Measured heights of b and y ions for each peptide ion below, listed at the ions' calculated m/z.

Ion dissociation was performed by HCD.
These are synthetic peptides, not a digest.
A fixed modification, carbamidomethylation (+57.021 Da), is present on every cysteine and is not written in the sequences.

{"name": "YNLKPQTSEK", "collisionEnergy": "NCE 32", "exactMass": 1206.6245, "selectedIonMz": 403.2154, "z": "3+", "msms": [[689.35, 100, "y6"], [464.24, 19, "y4"], [147.11, 14, "y1"], [409.22, 14, "y7++"], [345.18, 12, "y6++"], [817.44, 12, "y7"], [363.19, 8, "y3"], [278.11, 7, "b2"], [522.79, 7, "y9++"], [592.29, 5, "y5"], [276.16, 2, "y2"]]}

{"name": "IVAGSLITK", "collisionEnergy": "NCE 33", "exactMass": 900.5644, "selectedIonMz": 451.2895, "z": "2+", "msms": [[689.42, 100, "y7"], [213.16, 36, "b2"], [248.16, 31, "y2"], [788.49, 23, "y8"], [361.24, 22, "y3"], [618.38, 22, "y6"], [147.11, 16, "y1"], [428.25, 4, "b5"], [474.33, 4, "y4"], [561.36, 4, "y5"], [284.20, 2, "b3"], [541.33, 2, "b6"]]}

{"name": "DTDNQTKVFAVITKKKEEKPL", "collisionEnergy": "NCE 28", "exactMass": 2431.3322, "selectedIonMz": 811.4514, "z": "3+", "msms": [[229.15, 100, "y2"], [1102.60, 54, "b19++"], [871.52, 12, "y7"], [930.07, 12, "y16++"], [1038.55, 12, "b18++"], [217.08, 8, "b2"], [743.43, 8, "y6"], [765.97, 8, "y13++"], [815.50, 8, "y14++"], [845.46, 8, "b15++"], [902.42, 8, "b8"], [909.51, 8, "b16++"], [974.03, 8, "b17++"], [1100.67, 8, "y9"], [357.25, 4, "y3"], [550.84, 4, "y9++"], [574.21, 4, "b5"], [879.55, 4, "y15++"], [1120.53, 4, "b10"], [1219.60, 4, "b11"]]}

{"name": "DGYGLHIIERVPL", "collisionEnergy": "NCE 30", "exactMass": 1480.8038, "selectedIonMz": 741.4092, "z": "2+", "msms": [[229.15, 100, "y2"], [726.45, 96, "y6"], [627.34, 92, "b11++"], [839.53, 85, "y7"], [976.59, 79, "y8"], [488.80, 76, "y8++"], [577.80, 70, "b10++"], [683.90, 60, "y12++"], [643.28, 53, "b6"], [756.37, 39, "b7"], [1253.66, 35, "b11"], [393.14, 34, "b4"], [484.32, 20, "y4"], [573.85, 20, "y10++"], [655.39, 14, "y11++"], [675.86, 13, "b12++"], [545.34, 12, "y9++"], [869.45, 12, "b8"], [1146.70, 12, "y10"], [336.12, 10, "b3"], [1154.60, 10, "b10"], [328.22, 8, "y3"], [506.22, 8, "b5"], [998.49, 8, "b9"], [1089.68, 6, "y9"]]}

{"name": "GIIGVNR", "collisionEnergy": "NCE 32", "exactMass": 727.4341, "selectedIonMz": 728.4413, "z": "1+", "msms": [[175.12, 100, "y1"], [341.22, 68, "b4"], [440.29, 20, "b5"], [171.11, 18, "b2"], [445.25, 17, "y4"], [289.16, 13, "y2"], [284.20, 11, "b3"], [558.34, 11, "y5"]]}

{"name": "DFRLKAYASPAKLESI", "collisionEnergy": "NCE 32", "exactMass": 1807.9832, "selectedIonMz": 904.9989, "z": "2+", "msms": [[731.42, 100, "b6"], [795.94, 95, "b14++"], [674.87, 61, "b12++"], [1052.55, 36, "b9"], [847.49, 35, "y15++"], [839.45, 32, "b15++"], [965.52, 21, "b8"], [610.82, 18, "b11++"], [757.45, 18, "y7"], [589.36, 16, "y5"], [660.39, 16, "y6"], [1220.64, 16, "b11"], [894.48, 11, "b7"], [219.13, 10, "y2"], [419.20, 8, "b3"], [575.31, 8, "y11++"], [844.48, 7, "y8"], [1348.74, 7, "b12"], [532.29, 5, "b4"], [526.78, 4, "b9++"], [1078.58, 4, "y10"], [458.26, 3, "y9++"], [539.79, 3, "y10++"], [1149.61, 3, "y11"], [132.10, 2, "y1"], [461.26, 2, "y4"], [695.90, 2, "y13++"], [915.51, 2, "y9"], [348.18, 1, "y3"]]}

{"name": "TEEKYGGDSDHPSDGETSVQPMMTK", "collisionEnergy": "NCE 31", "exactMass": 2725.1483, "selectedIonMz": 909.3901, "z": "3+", "msms": [[607.29, 100, "y5"], [231.10, 57, "b2"], [1038.44, 33, "y20++"], [248.16, 29, "y2"], [379.20, 29, "y3"], [1119.97, 28, "y21++"], [1507.68, 28, "y14"], [651.30, 25, "b5"], [360.14, 23, "b3"], [754.34, 20, "y14++"], [1219.49, 20, "b11"], [1082.43, 14, "b10"], [1022.50, 13, "y9"], [147.11, 12, "y1"], [1208.56, 12, "y11"], [1323.59, 12, "y12"], [822.87, 10, "y15++"], [1248.54, 10, "y23++"], [946.87, 9, "b18++"], [1060.44, 9, "b20++"], [735.35, 7, "y6"], [834.42, 7, "y7"], [852.83, 7, "b16++"], [921.45, 7, "y8"], [996.41, 7, "b19++"], [1410.62, 7, "y13"], [510.24, 6, "y4"], [708.32, 6, "b6"], [1009.93, 6, "y19++"], [488.24, 4, "b4"], [610.25, 4, "b11++"], [759.80, 4, "b14++"], [880.37, 4, "b8"], [981.41, 4, "y18++"], [1290.53, 4, "b24++"]]}

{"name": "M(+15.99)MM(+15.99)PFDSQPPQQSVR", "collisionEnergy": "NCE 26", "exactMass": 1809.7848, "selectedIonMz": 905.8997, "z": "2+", "msms": [[811.44, 100, "y7"], [1385.68, 41, "y12"], [426.12, 33, "b3"], [1000.36, 24, "b8"], [279.08, 19, "b2"], [1026.53, 14, "y9"], [766.86, 12, "y13++"], [361.22, 9, "y3"], [693.34, 9, "y12++"], [785.27, 9, "b6"], [1141.56, 9, "y10"], [714.39, 5, "y6"], [175.12, 3, "y1"], [489.28, 3, "y4"], [939.50, 3, "y8"]]}

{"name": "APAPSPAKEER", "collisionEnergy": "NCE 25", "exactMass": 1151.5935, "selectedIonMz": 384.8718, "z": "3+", "msms": [[457.24, 100, "y8++"], [492.76, 73, "y9++"], [365.20, 38, "y6++"], [169.10, 36, "b2"], [541.29, 23, "y10++"], [729.39, 22, "y6"], [408.71, 12, "y7++"], [433.20, 9, "y3"], [175.12, 7, "y1"], [561.30, 7, "y4"], [816.42, 7, "y7"], [913.47, 6, "y8"], [632.34, 5, "y5"], [240.13, 3, "b3"], [304.16, 3, "y2"]]}